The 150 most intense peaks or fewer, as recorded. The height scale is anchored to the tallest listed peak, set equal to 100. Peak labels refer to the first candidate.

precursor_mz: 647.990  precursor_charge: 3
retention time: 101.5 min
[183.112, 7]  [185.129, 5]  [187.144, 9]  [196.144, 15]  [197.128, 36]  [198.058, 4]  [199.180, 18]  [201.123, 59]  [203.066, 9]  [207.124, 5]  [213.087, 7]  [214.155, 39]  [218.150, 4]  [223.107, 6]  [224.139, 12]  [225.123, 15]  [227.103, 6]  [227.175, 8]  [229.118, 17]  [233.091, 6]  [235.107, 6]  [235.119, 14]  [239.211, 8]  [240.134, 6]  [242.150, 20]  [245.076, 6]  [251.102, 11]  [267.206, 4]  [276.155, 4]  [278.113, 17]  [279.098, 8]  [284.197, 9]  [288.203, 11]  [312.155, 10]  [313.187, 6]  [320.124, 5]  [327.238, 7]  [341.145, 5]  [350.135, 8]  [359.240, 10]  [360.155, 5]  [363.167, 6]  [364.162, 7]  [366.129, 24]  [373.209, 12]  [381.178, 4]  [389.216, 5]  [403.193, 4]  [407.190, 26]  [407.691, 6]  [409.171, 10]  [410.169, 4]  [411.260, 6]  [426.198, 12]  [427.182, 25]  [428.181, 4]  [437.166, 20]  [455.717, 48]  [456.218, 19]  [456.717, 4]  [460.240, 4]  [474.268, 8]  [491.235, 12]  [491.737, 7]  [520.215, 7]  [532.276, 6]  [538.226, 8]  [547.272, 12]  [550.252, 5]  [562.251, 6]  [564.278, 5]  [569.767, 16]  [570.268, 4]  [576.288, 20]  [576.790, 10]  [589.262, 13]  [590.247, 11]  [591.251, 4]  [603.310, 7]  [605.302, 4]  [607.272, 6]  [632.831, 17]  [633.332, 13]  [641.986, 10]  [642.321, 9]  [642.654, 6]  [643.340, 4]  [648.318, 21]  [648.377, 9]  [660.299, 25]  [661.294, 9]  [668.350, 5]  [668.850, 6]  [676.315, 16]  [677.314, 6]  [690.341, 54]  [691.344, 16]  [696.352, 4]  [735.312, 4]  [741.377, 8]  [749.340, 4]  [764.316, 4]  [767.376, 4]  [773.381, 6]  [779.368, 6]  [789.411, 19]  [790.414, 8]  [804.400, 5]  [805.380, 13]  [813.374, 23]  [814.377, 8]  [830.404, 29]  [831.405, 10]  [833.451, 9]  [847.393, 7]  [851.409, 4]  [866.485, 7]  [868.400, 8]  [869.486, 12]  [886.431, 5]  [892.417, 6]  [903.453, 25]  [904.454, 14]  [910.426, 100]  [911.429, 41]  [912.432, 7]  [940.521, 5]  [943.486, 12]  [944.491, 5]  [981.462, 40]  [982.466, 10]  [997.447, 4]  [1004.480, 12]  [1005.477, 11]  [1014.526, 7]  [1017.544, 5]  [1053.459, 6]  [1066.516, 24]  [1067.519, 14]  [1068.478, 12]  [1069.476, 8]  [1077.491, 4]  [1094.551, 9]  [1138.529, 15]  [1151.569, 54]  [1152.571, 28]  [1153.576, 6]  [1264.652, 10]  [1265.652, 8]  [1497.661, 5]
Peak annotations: 276.155 [y2 +EK] | 373.209 [y3 +P] | 460.240 [y4 +S] | 547.272 [y5 +S] | 676.315 [y6 +E] | 813.374 [y7 +H] | 407.190 [y7²⁺] | 910.426 [y8 +P] | 455.717 [y8²⁺] | 981.462 [y9 +A] | 491.235 [y9²⁺] | 1094.551 [y10 +L] | 1151.569 [y11 +G] | 576.288 [y11²⁺] | 1264.652 [y12 +I] | 632.831 [y12²⁺] | 668.350 [y13²⁺ +A] | 605.302 [y17³⁺] | 242.150 [b2 +QL] | 607.272 [b5 +SDY] | 892.417 [y8-H2O] | 224.139 [b2-H2O] | 225.123 [b2-NH3] | 312.155 [b3-NH3] | 426.198 [b4-H2O] | 427.182 [b4-NH3] | 589.262 [b5-H2O] | 590.247 [b5-NH3] | 660.299 [b6-H2O] | 773.381 [b7-H2O] | 830.404 [b8-H2O] | 943.486 [b9-H2O] | 1014.526 [b10-H2O] | 214.155 [a2] | 641.986 [p-H2O³⁺] | 183.112 [int LS-H2O] | 185.129 [int AI] | 201.123 [int LS] | 203.066 [int SD] | 207.124 [int PH-CO] | 227.103 [int PE] | 235.107 [int YA] | 235.119 [int PH] | 251.102 [int DY-CO] | 279.098 [int DY] | 284.197 [int IGL] | 350.135 [int DYA] | 364.162 [int PHE] | 366.129 [int SDY] | 437.166 [int SDYA] | 538.226 [int PHESS] | 407.691 [y7²⁺ 13C] | 428.181 [b4-NH3 13C] | 456.218 [y8²⁺ 13C] | 456.717 [y8²⁺ 13C2] | 491.737 [y9²⁺ 13C] | 576.790 [y11²⁺ 13C] | 591.251 [b5-NH3 13C] | 633.332 [y12²⁺ 13C] | 642.321 [p-H2O³⁺ 13C] | 642.654 [p-H2O³⁺ 13C2] | 668.850 [y13²⁺ 13C] | 677.314 [y6 13C] | 814.377 [y7 13C] | 831.405 [b8-H2O 13C] | 911.429 [y8 13C] | 912.432 [y8 13C2] | 944.491 [b9-H2O 13C] | 982.466 [y9 13C] | 1152.571 [y11 13C] | 1153.576 [y11 13C2] | 1265.652 [y12 13C]
Plausible peptides:
1. QLSDYAIGLAPHESSPEK | high
Modifications: none | Intensity explained: 60% | Taxon: Chlorobaculum tepidum

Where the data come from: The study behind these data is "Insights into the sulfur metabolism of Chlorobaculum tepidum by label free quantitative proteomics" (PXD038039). Species sampled: Chlorobaculum tepidum TLS. Conditions of this sample: material: whole cell lysate; time: 20 hours post incubation. The enzyme used for digestion was trypsin. Fragmentation technique: HCD.